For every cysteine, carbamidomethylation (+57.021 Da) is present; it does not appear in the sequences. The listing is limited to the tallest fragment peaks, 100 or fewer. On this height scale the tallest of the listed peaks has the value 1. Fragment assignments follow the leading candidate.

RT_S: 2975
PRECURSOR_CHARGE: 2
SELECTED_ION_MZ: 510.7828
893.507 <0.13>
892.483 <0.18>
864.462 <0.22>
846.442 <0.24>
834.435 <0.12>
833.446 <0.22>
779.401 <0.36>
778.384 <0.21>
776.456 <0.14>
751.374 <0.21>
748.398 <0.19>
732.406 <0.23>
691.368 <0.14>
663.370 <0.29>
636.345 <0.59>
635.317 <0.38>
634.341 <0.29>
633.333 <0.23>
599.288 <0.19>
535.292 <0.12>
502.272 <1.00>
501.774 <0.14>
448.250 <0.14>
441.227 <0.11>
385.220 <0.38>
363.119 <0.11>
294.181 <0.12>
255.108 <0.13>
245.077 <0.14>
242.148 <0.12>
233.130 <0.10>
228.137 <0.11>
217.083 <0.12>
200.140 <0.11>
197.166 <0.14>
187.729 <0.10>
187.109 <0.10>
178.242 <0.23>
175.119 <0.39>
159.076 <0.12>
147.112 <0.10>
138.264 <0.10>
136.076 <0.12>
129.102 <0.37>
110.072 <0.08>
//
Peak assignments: y1 = 175.119; int. DT = 217.083; b3 = 385.220; parent-H2O 2+ = 501.774; parent-NH3 2+ = 502.272; y4 = 535.292; b5 = 633.333; y5 = 636.345; b6 = 732.406; y6 = 751.374; b7 = 846.442; y7 = 864.462
Shortlist:
* RLDTFVNR | 99%
Molecular formula: C44H73N15O13
Precursor error: -0.2 ppm
Protein match: RNA-binding S4 domain-containing protein (C47B2.9, Q9U3L4)
Position in protein: 57-64
Organism: Caenorhabditis elegans
Measured neutral mass: 1019.551 Da
Order not fixed by the main ion series: none

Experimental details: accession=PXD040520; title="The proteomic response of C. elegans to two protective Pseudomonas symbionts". The origin of the sample is Caenorhabditis elegans. Conditions of this sample: material: whole body; genotype: wild type; treatment: Escherichia coli OP50 (control); time: 12 h post L4 (young adult); medium: peptone-free medium plates. Enzymatic digestion was performed using trypsin. Run on Orbitrap Fusion Lumos, fragmented with HCD.